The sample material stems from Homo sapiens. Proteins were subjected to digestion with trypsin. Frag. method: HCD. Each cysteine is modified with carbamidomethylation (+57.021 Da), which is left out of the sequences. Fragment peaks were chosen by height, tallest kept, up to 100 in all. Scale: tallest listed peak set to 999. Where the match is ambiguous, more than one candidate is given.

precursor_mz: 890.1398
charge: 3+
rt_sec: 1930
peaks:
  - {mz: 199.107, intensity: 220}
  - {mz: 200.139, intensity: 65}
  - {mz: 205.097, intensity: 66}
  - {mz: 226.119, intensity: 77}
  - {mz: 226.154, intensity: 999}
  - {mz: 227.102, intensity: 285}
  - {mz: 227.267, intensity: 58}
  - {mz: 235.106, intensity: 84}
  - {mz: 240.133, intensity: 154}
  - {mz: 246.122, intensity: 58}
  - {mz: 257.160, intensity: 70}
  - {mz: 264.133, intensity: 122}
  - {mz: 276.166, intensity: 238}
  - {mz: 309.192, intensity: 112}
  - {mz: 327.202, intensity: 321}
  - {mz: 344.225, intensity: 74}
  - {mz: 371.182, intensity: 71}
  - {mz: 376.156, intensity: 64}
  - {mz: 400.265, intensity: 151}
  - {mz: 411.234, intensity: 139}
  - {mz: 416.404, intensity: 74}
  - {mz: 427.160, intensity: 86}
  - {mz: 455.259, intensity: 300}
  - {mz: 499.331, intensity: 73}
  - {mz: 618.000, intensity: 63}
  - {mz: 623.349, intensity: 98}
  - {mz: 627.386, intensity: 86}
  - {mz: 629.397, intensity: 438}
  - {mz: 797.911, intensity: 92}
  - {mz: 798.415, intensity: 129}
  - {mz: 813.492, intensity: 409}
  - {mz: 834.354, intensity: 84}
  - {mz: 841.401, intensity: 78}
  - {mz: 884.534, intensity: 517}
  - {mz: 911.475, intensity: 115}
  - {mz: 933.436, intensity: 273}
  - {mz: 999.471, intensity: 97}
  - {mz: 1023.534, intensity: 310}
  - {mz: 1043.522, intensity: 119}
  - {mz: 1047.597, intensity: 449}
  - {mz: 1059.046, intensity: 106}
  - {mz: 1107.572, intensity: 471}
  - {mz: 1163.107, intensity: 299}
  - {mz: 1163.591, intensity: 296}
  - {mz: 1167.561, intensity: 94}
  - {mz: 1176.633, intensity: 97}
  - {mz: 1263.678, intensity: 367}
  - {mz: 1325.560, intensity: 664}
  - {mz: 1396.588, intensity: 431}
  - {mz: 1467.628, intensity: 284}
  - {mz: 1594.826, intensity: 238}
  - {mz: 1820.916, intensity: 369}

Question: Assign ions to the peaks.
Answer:
mz,ion
400.27,y3 +PRK
499.33,y4 +V
627.39,y5 +Q
813.49,y7 +SV
884.53,y8 +A
1047.60,y9 +Y
1176.63,y10 +E
1263.68,y11 +S
1594.83,y14 +PSF
797.91,y14²⁺
1820.92,y16 +PE
1023.53,y18²⁺ +PK
1059.05,y19²⁺ +A
1107.57,y20²⁺ +P
199.11,b2 +TP
327.20,b3 +K
455.26,b4 +Q
623.35,b6 +PA
1163.11,y21-NH3²⁺
309.19,b3-H2O
226.12,internal QP
226.15,internal PK
227.10,internal PE
235.11,internal SF
257.16,internal KQ
798.42,y14²⁺ M+1

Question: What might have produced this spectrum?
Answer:
* TPKQPAPKPEPSFSEYASVQVPRK, 99%